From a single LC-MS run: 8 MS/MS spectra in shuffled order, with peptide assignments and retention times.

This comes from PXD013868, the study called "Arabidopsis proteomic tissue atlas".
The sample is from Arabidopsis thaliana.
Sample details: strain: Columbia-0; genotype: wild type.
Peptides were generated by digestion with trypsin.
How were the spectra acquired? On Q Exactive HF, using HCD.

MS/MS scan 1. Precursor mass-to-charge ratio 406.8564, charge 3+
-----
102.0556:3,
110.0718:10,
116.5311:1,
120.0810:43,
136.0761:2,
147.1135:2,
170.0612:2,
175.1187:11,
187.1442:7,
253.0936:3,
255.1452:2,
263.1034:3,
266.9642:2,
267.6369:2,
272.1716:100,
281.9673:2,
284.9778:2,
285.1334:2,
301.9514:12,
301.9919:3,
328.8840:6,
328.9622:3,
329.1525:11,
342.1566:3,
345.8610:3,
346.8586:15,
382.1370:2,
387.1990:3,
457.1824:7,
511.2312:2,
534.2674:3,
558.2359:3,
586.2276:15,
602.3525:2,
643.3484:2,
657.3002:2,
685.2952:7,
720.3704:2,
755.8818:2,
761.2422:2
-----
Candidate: GFHDEVFDPR, probability 99%
Interpreted peaks:
immonium E 102.0556
immonium H 110.0718
immonium F 120.0810
y1 175.1187
int HD 253.0936
y2-NH3 255.1452
int FD 263.1034
y4(2+) 267.6369
y2 272.1716
int FH 285.1334
b3 342.1566
int HDE 382.1370
y3 387.1990
b4 457.1824
y4 534.2674
b5 586.2276
a6 657.3002
b6 685.2952
Retention time: 57.2 min

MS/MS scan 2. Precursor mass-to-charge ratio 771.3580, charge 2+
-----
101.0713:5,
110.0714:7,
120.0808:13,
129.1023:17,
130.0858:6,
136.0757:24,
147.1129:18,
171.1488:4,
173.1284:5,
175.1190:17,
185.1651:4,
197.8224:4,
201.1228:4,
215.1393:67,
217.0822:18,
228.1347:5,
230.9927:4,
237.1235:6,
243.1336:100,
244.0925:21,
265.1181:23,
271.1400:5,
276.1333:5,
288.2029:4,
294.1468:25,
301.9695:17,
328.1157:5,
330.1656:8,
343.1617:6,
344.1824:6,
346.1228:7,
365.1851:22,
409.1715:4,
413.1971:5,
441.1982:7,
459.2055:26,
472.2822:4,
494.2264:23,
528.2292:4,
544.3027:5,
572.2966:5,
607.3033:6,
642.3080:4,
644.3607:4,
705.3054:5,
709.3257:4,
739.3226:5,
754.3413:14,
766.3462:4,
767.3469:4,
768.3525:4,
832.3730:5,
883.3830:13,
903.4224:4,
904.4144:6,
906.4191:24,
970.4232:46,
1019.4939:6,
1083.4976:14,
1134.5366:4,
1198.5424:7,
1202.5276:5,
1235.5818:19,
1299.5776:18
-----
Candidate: IETDLSEM[Oxidation]IEAM[Oxidation]K, probability 99%
Interpreted peaks:
y1-H2O 129.1023
y1-NH3 130.0858
y1 147.1129
int LS-CO 173.1284
int LS 201.1228
a2 215.1393
int TD 217.0822
b2 243.1336
y2 294.1468
int ETD-H2O 328.1157
int TDL 330.1656
b3 344.1824
int ETD 346.1228
y3 365.1851
b4-H2O 441.1982
b4 459.2055
y4 494.2264
b5 572.2966
y5 607.3033
y6 754.3413
y7 883.3830
y8-CH4SO 906.4191
y8 970.4232
y9 1083.4976
y10-CH4SO 1134.5366
y10 1198.5424
y11-CH4SO 1235.5818
y11 1299.5776
Retention time: 65.7 min

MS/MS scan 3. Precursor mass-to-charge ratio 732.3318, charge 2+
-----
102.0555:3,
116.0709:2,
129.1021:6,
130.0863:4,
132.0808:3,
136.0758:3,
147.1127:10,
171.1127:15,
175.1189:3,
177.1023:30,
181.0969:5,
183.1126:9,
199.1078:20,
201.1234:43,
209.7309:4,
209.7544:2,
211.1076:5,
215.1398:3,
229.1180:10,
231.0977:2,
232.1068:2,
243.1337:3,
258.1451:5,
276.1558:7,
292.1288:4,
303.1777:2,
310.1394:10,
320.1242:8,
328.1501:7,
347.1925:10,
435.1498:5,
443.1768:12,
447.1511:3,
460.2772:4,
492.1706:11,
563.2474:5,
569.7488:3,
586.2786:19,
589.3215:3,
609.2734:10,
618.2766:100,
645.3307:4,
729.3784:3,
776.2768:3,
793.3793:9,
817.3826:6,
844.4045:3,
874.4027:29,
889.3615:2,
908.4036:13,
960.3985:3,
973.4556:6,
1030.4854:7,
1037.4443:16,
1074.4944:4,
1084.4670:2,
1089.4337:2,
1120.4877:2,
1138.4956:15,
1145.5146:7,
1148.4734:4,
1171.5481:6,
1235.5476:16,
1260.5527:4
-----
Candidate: EVPTEDGM[Oxidation]ELAEK, probability 99%
Interpreted peaks:
a1 102.0555
y1-H2O 129.1021
y1-NH3 130.0863
y1 147.1127
int PT-CO 171.1127
int PT-H2O 181.0969
int PT 199.1078
a2 201.1234
b2-H2O 211.1076
int EL-CO 215.1398
b2 229.1180
int TE 231.0977
int EL 243.1337
y2-H2O 258.1451
y2 276.1558
int PTE-H2O 310.1394
int PTE 328.1501
y3 347.1925
int PTED 443.1768
y4 460.2772
y10(2+) 569.7488
y11-CH4SO(2+) 586.2786
y5 589.3215
y11-H2O(2+) 609.2734
y11(2+) 618.2766
y7-CH4SO 729.3784
y7 793.3793
y8-CH4SO 844.4045
y8 908.4036
y9 1037.4443
y10-CH4SO 1074.4944
y10-H2O 1120.4877
y10 1138.4956
y11-CH4SO 1171.5481
y11 1235.5476
Retention time: 44.3 min

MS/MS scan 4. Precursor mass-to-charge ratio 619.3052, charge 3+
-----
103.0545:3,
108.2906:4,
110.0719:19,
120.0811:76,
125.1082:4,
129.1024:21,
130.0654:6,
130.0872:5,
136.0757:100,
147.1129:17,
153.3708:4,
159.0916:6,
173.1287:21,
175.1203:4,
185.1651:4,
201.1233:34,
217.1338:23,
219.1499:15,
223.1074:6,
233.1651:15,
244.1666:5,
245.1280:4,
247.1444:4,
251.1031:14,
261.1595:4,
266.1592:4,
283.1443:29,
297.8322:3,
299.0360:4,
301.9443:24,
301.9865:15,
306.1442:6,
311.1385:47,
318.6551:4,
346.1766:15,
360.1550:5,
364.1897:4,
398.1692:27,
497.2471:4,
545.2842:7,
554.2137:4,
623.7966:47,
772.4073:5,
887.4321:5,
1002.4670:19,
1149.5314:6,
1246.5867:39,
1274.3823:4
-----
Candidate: LSYFVPFDDNINFHK, probability 99%
Interpreted peaks:
immonium H 110.0719
immonium F 120.0811
y1-H2O 129.1024
y1-NH3 130.0872
immonium Y 136.0757
y1 147.1129
a2 173.1287
b2 201.1233
int PF-CO 217.1338
int FV-CO 219.1499
int SY-CO 223.1074
int PF 245.1280
int FV 247.1444
int SY 251.1031
y2-H2O 266.1592
int YF-CO 283.1443
int YF 311.1385
b3-H2O 346.1766
int PFD 360.1550
b3 364.1897
int SYF 398.1692
y4 545.2842
y10(2+) 623.7966
y6 772.4073
y7 887.4321
y8 1002.4670
y9 1149.5314
y10 1246.5867
Retention time: 94.1 min

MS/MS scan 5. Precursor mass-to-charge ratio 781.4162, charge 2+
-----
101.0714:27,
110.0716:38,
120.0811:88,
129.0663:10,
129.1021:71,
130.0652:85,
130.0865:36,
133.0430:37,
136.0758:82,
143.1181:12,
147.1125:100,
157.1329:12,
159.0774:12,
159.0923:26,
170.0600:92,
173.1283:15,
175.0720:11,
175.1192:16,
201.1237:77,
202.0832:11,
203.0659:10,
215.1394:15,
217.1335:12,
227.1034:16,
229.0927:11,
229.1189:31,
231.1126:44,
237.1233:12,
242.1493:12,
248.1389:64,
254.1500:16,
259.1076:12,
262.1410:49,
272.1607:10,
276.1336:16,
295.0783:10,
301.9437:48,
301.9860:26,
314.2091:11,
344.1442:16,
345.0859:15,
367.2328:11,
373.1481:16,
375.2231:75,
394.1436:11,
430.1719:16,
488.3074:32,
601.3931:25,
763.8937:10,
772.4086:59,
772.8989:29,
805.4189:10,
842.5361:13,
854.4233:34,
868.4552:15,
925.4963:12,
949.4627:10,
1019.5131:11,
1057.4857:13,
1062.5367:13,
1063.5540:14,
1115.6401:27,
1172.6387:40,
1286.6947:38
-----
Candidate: QFNGGSELQLILDK, probability 99%
Interpreted peaks:
a1 101.0714
immonium F 120.0811
y1-H2O 129.1021
y1-NH3 130.0865
y1 147.1125
int LD-CO 201.1237
int GGS 202.0832
int NGG 229.0927
int LD 229.1189
int LQ 242.1493
a2 248.1389
b2-NH3 259.1076
y2 262.1410
b2 276.1336
b3-NH3 373.1481
y3 375.2231
b4-NH3 430.1719
y4 488.3074
y5 601.3931
prec-H2O(2+) 772.4086
prec-NH3(2+) 772.8989
y7 842.5361
b10-NH3 1057.4857
y10 1115.6401
y11 1172.6387
y12 1286.6947
Retention time: 96.5 min

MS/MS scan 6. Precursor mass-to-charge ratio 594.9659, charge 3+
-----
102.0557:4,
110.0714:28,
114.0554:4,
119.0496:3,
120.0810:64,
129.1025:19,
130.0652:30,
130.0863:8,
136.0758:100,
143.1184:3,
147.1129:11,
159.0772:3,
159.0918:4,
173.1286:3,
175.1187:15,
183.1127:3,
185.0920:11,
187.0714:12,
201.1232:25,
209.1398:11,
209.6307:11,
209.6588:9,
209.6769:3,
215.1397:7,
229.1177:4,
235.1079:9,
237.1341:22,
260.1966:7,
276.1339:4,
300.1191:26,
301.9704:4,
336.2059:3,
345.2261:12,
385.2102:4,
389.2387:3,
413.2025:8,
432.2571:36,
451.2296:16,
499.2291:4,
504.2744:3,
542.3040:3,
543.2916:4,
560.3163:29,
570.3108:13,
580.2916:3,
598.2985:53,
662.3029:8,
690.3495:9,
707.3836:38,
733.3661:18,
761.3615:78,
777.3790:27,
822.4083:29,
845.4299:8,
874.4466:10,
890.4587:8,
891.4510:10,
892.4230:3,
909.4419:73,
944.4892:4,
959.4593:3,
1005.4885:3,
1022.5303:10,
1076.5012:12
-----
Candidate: HVVDFYISDFQSGLR, probability 99%
Interpreted peaks:
immonium H 110.0714
immonium F 120.0810
immonium Y 136.0758
int IS-CO 173.1286
y1 175.1187
int IS-H2O 183.1127
int IS 201.1232
a2 209.1398
b2 237.1341
int FQ 276.1339
b3 336.2059
y3 345.2261
y4 432.2571
b4 451.2296
y5-H2O 542.3040
y5-NH3 543.2916
y5 560.3163
b5-H2O 580.2916
b5 598.2985
y6 707.3836
a6 733.3661
b6 761.3615
y7 822.4083
b7 874.4466
y8-NH3 892.4230
y8 909.4419
y9 1022.5303
b9 1076.5012
Retention time: 90.6 min

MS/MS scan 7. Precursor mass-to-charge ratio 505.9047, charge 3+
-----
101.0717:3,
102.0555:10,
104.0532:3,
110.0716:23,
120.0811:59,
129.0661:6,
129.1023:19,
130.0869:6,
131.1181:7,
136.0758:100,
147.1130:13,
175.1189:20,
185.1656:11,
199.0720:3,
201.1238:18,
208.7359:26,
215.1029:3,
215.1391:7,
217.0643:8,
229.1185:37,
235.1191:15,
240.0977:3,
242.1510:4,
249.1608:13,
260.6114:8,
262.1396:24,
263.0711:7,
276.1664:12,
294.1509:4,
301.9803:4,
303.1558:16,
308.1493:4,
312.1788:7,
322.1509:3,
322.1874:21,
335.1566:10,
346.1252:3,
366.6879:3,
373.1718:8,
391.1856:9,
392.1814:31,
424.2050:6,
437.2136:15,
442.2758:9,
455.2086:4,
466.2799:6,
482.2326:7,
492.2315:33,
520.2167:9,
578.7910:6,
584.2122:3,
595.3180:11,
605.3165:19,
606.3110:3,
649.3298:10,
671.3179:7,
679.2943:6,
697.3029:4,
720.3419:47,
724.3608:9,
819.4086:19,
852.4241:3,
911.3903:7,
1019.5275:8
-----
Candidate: M[Oxidation]DPHSLVDLTEDK, probability 99%
Interpreted peaks:
immonium E 102.0555
immonium M 104.0532
immonium H 110.0716
y1-H2O 129.1023
y1-NH3 130.0869
y1 147.1130
b2-CH4SO 199.0720
y2 262.1396
b2 263.0711
y5-H2O(2+) 294.1509
y5(2+) 303.1558
int PHS 322.1509
int TED 346.1252
y3-H2O 373.1718
y3 391.1856
y4 492.2315
b5-CH4SO 520.2167
y10(2+) 578.7910
b5 584.2122
y5 605.3165
int PHSLVD 649.3298
b6-H2O 679.2943
b6 697.3029
y6 720.3419
y7 819.4086
b8 911.3903
y9 1019.5275
Retention time: 74.8 min

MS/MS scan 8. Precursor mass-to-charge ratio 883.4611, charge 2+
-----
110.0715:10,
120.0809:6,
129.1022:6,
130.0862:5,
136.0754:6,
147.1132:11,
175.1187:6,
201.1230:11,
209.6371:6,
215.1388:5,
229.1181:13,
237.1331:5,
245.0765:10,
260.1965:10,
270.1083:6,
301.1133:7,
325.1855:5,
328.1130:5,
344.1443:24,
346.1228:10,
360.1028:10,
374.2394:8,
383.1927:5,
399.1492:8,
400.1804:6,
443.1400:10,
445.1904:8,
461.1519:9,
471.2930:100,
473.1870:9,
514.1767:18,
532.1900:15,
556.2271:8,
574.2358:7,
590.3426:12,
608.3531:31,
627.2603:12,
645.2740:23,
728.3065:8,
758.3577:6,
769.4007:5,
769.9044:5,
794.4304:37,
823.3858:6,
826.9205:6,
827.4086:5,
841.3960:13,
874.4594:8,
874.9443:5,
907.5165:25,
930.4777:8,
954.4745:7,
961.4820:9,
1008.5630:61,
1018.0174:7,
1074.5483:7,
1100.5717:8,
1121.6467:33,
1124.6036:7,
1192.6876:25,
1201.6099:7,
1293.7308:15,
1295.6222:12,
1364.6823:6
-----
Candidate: IDDETALTLWHPNLK, probability 99%
Interpreted peaks:
immonium H 110.0715
y1-H2O 129.1022
y1-NH3 130.0862
y1 147.1132
a2 201.1230
int LT 215.1388
b2 229.1181
int DE 245.0765
y2 260.1965
int PNL 325.1855
int DET-H2O 328.1130
b3 344.1443
int DET 346.1228
int DDE 360.1028
y3 374.2394
a4 445.1904
int DDET 461.1519
y4 471.2930
b4 473.1870
b5-H2O 556.2271
b5 574.2358
y5 608.3531
b6-H2O 627.2603
b6 645.2740
b7 758.3577
y13(2+) 769.4007
y13(2+) M+1 769.9044
y6 794.4304
y14(2+) 826.9205
b8-H2O 841.3960
prec-H2O(2+) 874.4594
prec-NH3(2+) 874.9443
y7 907.5165
b9-H2O 954.4745
y8 1008.5630
y9 1121.6467
y10 1192.6876
y11 1293.7308
b11 1295.6222
Retention time: 88.3 min